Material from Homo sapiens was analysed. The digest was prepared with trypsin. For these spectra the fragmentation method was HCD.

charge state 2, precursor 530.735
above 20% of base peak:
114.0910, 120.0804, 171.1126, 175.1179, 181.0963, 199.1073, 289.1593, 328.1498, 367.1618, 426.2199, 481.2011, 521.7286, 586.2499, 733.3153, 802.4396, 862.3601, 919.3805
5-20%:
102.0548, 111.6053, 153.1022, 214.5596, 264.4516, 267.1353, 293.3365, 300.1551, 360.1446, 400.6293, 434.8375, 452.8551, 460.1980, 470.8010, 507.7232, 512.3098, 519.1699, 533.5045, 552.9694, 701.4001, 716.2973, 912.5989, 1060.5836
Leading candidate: [Acetyl]-VGEFC[Carbamidomethyl]HNR (0.99)
Formula: C44H65N15O14S
Calculated mass: 1059.4556 Da
Source protein: Ubiquitin-like modifier-activating enzyme 1 (UBA1, P22314)
Protein positions: 175-182
Observed mass: 1059.455 Da
Annotation: 102.0548: Imm-E, 114.0910: a1, 120.0804: Imm-F, 171.1126: a2, 175.1179: y1, 181.0963: b2-H2O, 199.1073: b2, 289.1593: y2, 300.1551: a3, 328.1498: b3, 367.1618: y5 2+, 426.2199: y3, 460.1980: y7 2+, 521.7286: prec-H2O 2+, 586.2499: y4, 716.2973: y5-NH3, 733.3153: y5, 862.3601: y6, 919.3805: y7